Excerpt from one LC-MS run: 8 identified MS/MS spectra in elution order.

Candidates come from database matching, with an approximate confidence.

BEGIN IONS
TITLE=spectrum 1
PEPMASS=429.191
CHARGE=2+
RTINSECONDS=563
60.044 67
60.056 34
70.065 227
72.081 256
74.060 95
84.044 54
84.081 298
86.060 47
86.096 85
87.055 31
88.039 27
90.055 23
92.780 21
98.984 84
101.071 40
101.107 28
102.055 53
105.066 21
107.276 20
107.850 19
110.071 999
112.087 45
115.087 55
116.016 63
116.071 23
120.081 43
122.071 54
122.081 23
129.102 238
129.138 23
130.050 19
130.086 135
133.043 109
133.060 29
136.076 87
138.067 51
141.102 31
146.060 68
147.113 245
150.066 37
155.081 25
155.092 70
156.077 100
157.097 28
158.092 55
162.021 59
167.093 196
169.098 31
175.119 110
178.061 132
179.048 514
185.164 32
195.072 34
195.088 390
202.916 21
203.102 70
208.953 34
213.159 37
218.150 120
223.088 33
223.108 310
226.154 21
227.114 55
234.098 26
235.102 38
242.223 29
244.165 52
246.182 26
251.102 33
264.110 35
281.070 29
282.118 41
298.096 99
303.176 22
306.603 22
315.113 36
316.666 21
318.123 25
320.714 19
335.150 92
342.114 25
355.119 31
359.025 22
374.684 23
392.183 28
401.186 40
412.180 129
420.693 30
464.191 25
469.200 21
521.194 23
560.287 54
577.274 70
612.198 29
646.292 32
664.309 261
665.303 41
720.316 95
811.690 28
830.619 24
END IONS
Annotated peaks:
147.113 y1
246.182 y2
560.287 y5
720.316 y6
298.096 b2
355.119 b3
612.198 b5
306.603 b5++
129.102 y1-H2O
130.086 y1-NH3
315.113 internal C[+57.0215]GP
70.065 immonium P
72.081 immonium V
84.081 immonium K-NH3
101.107 immonium K
110.071 immonium H
133.043 immonium C(cam)
What it could be:
1) HC[+57.0215]GPC[+57.0215]VK, 0.95
Calculated monoisotopic mass: 856.3684 Da; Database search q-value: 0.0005; Neutral mass: 856.367 Da

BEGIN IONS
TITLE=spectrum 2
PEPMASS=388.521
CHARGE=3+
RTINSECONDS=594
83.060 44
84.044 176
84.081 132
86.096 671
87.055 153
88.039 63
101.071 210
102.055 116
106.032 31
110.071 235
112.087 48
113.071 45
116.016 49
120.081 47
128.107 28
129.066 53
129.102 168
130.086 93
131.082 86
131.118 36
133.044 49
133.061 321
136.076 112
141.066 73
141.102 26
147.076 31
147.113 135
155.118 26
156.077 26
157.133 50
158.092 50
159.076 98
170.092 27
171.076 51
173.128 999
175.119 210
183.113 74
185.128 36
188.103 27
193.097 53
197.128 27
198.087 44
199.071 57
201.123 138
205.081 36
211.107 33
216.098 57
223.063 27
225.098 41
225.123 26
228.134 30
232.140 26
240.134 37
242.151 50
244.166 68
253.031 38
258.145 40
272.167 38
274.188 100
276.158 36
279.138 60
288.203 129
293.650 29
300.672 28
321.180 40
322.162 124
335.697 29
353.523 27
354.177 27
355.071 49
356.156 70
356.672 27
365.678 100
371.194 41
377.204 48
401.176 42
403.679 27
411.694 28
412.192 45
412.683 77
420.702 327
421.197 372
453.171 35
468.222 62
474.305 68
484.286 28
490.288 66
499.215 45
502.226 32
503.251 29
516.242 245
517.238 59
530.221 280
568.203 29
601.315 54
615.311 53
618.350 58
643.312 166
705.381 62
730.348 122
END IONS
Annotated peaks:
175.119 y1
502.226 b4
615.311 b5
730.348 b6
365.678 b6++
158.092 y1-NH3
356.672 b6-H2O++
420.702 b7-H2O++
84.044 immonium E-H2O
86.096 immonium L/I
88.039 immonium D
101.071 immonium Q
102.055 immonium E
112.087 immonium R-NH3
What it could be:
1) REESLDQMR, 0.85
Calculated monoisotopic mass: 1162.5401 Da; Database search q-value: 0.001; Neutral mass: 1162.541 Da

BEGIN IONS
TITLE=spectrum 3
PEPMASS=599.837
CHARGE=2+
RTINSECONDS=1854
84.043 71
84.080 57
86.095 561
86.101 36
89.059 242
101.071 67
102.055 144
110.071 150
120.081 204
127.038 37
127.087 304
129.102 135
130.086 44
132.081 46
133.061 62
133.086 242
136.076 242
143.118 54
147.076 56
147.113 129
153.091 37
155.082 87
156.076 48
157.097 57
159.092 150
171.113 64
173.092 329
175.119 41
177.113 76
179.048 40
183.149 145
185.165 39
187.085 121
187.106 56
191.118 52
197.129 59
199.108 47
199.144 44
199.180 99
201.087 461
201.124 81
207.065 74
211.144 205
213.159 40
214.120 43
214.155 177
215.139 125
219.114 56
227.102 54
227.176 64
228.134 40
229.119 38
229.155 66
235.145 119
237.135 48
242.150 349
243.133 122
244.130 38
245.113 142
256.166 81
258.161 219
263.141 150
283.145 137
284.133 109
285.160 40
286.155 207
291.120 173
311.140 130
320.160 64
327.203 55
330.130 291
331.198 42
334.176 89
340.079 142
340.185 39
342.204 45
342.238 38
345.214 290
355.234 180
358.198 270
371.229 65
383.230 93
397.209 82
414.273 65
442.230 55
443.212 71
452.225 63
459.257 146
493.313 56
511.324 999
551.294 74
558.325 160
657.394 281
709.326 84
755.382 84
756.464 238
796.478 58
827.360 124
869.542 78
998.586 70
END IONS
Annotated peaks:
147.113 y1
345.214 y3
459.257 y4
558.325 y5
657.394 y6
756.464 y7
869.542 y8
998.586 y9
201.087 b2
330.130 b3
443.212 b4
129.102 y1-H2O
130.086 y1-NH3
327.203 y3-H2O
442.230 y4-NH3
173.092 a2
342.204 internal ELV
84.043 immonium E-H2O
84.080 immonium K-NH3
86.095 immonium L/I
102.055 immonium E
What it could be:
1) AEELVVVNPTK, 0.99
Calculated monoisotopic mass: 1197.6605 Da; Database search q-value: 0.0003; Neutral mass: 1197.659 Da

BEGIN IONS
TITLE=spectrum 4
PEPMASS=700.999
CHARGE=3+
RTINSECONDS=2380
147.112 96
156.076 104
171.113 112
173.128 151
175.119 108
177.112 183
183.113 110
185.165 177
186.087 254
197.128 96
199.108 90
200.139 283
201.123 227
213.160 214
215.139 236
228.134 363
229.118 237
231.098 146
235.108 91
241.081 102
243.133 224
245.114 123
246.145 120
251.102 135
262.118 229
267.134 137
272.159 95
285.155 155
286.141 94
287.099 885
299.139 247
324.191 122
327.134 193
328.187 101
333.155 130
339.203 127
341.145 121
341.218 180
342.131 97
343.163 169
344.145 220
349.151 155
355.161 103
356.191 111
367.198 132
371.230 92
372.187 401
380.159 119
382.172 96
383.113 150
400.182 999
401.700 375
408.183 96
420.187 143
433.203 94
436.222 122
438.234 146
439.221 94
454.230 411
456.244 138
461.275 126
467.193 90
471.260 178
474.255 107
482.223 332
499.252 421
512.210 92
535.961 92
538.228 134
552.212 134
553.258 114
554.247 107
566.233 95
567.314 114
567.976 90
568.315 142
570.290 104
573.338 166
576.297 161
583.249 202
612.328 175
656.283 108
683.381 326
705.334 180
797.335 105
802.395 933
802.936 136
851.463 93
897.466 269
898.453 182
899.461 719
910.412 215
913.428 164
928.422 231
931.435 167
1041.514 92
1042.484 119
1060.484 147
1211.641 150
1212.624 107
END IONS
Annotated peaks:
147.112 y1
461.275 y4
576.297 y5
705.334 y6
802.395 y7
401.700 y7++
931.435 y8
1060.484 y9
928.422 b8
1041.514 b9
913.428 y8-H2O
241.081 b2-H2O
797.335 b7-H2O
910.412 b8-H2O
231.098 a2
What it could be:
1) EEEKPDSILEEPEDSNIK, 0.90
Calculated monoisotopic mass: 2099.9746 Da; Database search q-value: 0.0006; Neutral mass: 2099.975 Da

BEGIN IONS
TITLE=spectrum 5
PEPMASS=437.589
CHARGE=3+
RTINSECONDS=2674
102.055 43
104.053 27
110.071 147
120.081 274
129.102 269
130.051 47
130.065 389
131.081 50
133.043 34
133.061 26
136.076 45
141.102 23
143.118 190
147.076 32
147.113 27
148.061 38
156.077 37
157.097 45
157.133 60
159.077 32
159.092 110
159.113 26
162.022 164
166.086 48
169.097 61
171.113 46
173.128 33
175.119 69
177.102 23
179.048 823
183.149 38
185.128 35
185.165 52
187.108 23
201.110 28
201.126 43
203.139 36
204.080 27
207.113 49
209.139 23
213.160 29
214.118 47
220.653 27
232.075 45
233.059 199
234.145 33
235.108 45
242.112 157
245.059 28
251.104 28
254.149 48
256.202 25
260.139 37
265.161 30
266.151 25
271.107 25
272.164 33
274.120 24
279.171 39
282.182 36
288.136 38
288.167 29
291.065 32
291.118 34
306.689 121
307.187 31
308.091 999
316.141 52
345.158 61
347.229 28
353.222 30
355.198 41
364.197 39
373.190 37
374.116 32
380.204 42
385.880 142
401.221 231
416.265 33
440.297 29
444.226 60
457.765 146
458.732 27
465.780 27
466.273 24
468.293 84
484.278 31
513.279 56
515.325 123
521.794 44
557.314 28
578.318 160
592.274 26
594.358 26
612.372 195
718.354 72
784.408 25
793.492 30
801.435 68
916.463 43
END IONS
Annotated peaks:
147.113 y1
234.145 y2
347.229 y3
612.372 y6
306.689 y6++
213.160 b2
373.190 b3
444.226 b4
557.314 b5
129.102 y1-H2O
201.126 y4-NH3++
594.358 y6-H2O
185.165 a2
133.043 immonium C(cam)
What it could be:
1) VIC[+57.0215]AIAAPPALSK, 0.90
Calculated monoisotopic mass: 1309.7428 Da; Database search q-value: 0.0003; Neutral mass: 1309.745 Da

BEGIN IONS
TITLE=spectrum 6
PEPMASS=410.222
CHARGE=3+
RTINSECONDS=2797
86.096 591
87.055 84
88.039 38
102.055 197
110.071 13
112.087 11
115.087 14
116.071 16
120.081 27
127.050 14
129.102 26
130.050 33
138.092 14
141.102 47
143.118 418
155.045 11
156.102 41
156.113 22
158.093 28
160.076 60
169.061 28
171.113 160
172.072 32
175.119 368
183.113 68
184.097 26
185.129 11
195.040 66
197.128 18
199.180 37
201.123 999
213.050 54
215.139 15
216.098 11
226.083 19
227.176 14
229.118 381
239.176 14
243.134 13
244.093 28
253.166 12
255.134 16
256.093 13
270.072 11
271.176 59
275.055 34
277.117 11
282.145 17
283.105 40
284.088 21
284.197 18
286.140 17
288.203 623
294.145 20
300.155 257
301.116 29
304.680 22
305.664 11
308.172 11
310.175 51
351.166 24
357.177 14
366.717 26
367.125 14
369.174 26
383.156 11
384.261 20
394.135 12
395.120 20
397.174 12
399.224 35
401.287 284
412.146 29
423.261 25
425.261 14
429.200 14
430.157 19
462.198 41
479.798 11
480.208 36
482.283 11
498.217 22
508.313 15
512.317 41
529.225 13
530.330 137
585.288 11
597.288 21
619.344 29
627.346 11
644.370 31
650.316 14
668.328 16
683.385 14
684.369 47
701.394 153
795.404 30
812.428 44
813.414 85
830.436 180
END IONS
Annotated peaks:
175.119 y1
288.203 y2
401.287 y3
530.330 y4
644.370 y5
701.394 y6
830.436 y7
229.118 b2
300.155 b3
399.224 b4
585.288 b6
158.093 y1-NH3
271.176 y2-NH3
384.261 y3-NH3
512.317 y4-H2O
627.346 y5-NH3
683.385 y6-H2O
684.369 y6-NH3
812.428 y7-H2O
813.414 y7-NH3
282.145 b3-H2O
88.039 a1
201.123 a2
143.118 internal AV-CO
171.113 internal AV
172.072 internal GN
185.129 internal LA
199.180 internal II-CO
215.139 internal EI-CO
216.098 internal NE-CO
226.083 internal NE-H2O
227.176 internal II
243.134 internal EI
244.093 internal NE
283.105 internal EGN-H2O
284.197 internal LAV
286.140 internal VEG
301.116 internal EGN
357.177 internal NEI
430.157 internal EGNE
86.096 immonium L/I
87.055 immonium N
102.055 immonium E
112.087 immonium R-NH3
What it could be:
1) DLAVEGNEIIR, 0.99
Calculated monoisotopic mass: 1227.6459 Da; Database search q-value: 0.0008; Neutral mass: 1227.644 Da

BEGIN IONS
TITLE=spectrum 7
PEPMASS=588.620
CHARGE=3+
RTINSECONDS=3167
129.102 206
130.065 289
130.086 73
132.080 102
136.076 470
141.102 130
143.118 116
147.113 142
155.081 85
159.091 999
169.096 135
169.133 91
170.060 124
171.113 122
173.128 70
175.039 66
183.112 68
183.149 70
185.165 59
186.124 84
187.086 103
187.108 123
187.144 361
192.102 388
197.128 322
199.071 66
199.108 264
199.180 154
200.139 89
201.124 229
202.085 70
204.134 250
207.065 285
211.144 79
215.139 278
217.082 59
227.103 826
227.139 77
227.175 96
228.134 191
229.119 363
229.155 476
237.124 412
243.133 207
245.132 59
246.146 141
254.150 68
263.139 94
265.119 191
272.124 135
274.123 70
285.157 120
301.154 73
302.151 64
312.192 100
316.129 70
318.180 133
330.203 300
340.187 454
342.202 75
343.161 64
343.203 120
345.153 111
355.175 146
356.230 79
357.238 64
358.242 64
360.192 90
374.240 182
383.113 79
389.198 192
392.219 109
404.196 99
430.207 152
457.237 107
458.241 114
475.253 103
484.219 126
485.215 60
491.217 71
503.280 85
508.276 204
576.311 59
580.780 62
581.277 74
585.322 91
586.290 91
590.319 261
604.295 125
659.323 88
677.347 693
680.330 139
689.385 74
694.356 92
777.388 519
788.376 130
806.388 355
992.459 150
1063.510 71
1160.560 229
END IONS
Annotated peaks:
147.113 y1
204.134 y2
374.240 y4
503.280 y5
590.319 y6
677.347 y7
806.388 y8
992.459 y9
1063.510 y10
1160.560 y11
580.780 y11++
265.119 b2
491.217 b4
604.295 b5
129.102 y1-H2O
130.086 y1-NH3
186.124 y2-H2O
187.108 y2-NH3
356.230 y4-H2O
659.323 y7-H2O
788.376 y8-H2O
586.290 b5-H2O
237.124 a2
228.134 internal GLG
340.187 internal PEI
355.175 internal PAW
484.219 internal PAWE
508.276 internal PEIPA
694.356 internal PEIPAW
136.076 immonium Y
159.091 immonium W
581.277 y11++ iso1
What it could be:
1) YTPEIPAWESSEGLGK, 0.99
Calculated monoisotopic mass: 1762.8414 Da; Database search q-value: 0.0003; Neutral mass: 1762.838 Da

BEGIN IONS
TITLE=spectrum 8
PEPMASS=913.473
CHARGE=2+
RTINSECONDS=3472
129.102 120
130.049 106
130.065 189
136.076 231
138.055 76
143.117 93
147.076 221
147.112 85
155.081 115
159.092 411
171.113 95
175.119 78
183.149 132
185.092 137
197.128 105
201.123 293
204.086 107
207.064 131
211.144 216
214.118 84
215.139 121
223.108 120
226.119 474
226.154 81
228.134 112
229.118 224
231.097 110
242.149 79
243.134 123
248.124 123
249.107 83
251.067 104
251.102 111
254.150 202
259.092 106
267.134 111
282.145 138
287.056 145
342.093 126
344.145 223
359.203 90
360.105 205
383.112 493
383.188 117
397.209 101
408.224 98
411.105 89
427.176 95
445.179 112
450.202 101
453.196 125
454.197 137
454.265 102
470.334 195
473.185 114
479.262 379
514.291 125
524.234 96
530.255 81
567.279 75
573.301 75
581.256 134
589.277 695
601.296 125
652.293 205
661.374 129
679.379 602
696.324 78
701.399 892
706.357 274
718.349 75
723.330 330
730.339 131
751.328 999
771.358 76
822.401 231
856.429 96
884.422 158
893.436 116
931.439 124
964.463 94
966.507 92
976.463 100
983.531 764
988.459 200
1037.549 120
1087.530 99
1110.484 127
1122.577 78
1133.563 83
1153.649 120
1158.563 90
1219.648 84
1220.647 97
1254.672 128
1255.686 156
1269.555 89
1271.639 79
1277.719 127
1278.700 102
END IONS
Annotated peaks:
147.112 y1
408.224 y3
701.399 y6
983.531 y9
1153.649 y11
1254.672 y12
360.105 b3
473.185 b4
129.102 y1-H2O
966.507 y9-NH3
342.093 b3-H2O
1255.686 y12 iso1
What it could be:
1) EDDLVTGLPGQPPVNFK, 0.99
Calculated monoisotopic mass: 1824.9258 Da; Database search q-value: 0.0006; Neutral mass: 1824.931 Da

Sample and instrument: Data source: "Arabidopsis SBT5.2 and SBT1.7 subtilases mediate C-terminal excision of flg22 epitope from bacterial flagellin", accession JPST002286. Sample details: organism: Arabidopsis thaliana; strain: Columbia; material: leaf apoplastic fluid; genotype: wild type; extract: Lys-C/trypsin digest. Cleavage enzyme: trypsin. The peptide ions were fragmented by HCD; the mass spectrometer was Q Exactive.